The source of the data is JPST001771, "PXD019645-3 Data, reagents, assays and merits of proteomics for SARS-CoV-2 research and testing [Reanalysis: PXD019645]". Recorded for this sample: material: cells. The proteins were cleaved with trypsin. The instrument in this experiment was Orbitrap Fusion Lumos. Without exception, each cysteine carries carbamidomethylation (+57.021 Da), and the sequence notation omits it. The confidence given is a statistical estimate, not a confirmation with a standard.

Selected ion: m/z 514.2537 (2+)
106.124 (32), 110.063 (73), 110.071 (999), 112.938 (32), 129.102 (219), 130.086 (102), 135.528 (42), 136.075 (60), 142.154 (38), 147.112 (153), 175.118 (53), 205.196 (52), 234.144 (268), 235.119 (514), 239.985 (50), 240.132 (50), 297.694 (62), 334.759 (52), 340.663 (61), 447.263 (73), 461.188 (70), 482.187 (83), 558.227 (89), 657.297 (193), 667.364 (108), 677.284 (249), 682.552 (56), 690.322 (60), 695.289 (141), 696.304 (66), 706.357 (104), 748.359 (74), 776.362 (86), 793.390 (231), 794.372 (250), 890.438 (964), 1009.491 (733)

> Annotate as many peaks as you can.
y1 +K 147.112
y2 +S 234.144
y4 +NV 447.263
y6 +CV 706.357
y7 +S 793.390
y8 +P 890.438
b2 +HP 235.119
b4 +SC 482.187
b6 +VN 695.289
b7 +V 794.372
y1-H2O 129.102
y1-NH3 130.086
b6-H2O 677.284
b7-H2O 776.362
immonium H 110.071

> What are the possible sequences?
HPSCVNVSK
Estimated confidence: 99%
Other possibilities: none in contention

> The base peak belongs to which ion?
mz=110.071; ion=immonium H; description=the immonium ion of histidine